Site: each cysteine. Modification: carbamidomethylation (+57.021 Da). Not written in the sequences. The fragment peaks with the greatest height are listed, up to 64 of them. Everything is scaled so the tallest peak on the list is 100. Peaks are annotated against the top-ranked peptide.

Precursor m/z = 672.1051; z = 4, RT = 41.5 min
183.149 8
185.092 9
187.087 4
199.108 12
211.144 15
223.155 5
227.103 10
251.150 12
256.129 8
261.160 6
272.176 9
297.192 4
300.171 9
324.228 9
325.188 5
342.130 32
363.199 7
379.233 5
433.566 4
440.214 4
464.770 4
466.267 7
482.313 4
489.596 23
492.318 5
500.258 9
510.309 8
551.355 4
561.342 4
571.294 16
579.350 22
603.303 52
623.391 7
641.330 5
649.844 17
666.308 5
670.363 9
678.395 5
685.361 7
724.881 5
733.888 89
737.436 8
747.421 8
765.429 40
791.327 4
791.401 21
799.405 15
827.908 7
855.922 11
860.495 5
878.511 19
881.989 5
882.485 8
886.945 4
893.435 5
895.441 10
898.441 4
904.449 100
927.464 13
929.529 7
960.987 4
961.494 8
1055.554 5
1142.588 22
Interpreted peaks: {"183.149": "internal PL-CO", "185.092": "b2", "199.108": "internal PE-CO", "211.144": "internal PL", "227.103": "internal PE", "256.129": "b3", "272.176": "internal LW-CO", "300.171": "internal LW", "324.228": "internal PLL", "325.188": "internal PAGV", "342.130": "internal PED", "363.199": "y3", "379.233": "internal PAPL", "433.566": "y12^3+", "466.267": "b5", "489.596": "y14^3+", "492.318": "internal PAPLL", "500.258": "y4", "510.309": "internal PLLW", "551.355": "a6", "561.342": "b6-H2O", "571.294": "y5", "579.350": "b6", "603.303": "y17^3+", "623.391": "internal PLLWI", "641.330": "y12-NH3^2+", "649.844": "y12^2+", "670.363": "y6", "678.395": "internal PAPLLW", "685.361": "y13^2+", "724.881": "y14-H2O^2+", "733.888": "y14^2+", "737.436": "a7", "747.421": "b7-H2O", "765.429": "b7", "791.401": "y15^2+", "799.405": "y7", "855.922": "y16^2+", "860.495": "b8-H2O", "878.511": "b8", "895.441": "y17-H2O^2+", "904.449": "y17^2+", "927.464": "y8", "960.987": "y18^2+", "961.494": "y18^2+ iso1", "1055.554": "y9", "1142.588": "y10"}
Leading candidate: SPAPLLWIPEDPAGVSKQEVAHTSR
Confidence in the match: firm, 99%
Other contenders: none
Chemical formula: C120H189N33O37 | Theoretical neutral mass: 2684.3922 Da | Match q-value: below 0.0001 | Neutral mass: 2684.391 Da | Order taken from the database: S1-P2, P4-L5, G14-V15, T23-R25

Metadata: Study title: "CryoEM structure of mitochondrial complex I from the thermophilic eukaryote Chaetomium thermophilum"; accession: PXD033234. The sample comes from Thermochaetoides thermophila. Conditions of this sample: material: purified mitochondrial complex I. The peptides come from proteins digested with trypsin. The mass spectrometer used was Orbitrap Fusion Lumos, with HCD as the fragmentation method.